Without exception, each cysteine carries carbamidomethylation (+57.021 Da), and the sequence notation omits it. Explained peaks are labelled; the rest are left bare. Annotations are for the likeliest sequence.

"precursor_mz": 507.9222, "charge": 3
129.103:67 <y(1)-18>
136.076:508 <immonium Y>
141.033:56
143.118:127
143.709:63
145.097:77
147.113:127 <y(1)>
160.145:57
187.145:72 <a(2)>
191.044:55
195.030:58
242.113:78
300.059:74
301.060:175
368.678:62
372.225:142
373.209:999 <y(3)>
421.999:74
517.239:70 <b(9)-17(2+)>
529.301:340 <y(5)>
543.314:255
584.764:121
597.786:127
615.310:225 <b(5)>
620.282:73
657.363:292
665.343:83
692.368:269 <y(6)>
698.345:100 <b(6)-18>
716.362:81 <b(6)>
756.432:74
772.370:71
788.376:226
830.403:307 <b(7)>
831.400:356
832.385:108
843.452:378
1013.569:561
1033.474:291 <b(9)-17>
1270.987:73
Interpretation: LTRDETNYGVPQ(+0.98)K
How sure: fairly high
Next best: none in contention
Formula: C65H104N18O24 | Monoisotopic mass: 1520.7471 Da | Mass error: -1.5 ppm | Share of listed intensity explained: 47% | Bonds covered: 6 of 12 | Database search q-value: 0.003 | Protein: Small ribosomal subunit protein RACK1 (LOC118272196, A0A2H1WAA4) | Species: Spodoptera frugiperda | Precursor neutral mass: 1520.745 Da | Residues the ladder does not order: L1-E5, G9-V10, P11-Q12

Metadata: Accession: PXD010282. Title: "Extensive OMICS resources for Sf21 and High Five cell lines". Species listed for the study: Spodoptera frugiperda and Trichoplusia ni. Experimental condition: strain: High Five; material: cells; extract: tryptic peptides, high pH reversed-phase prefractionated; method: MaxQuant Andromeda peak list, HCD FTMS. Protease for the digest: trypsin. Multiply charged fragments may be listed at their singly charged m/z, since the data were charge-deconvoluted.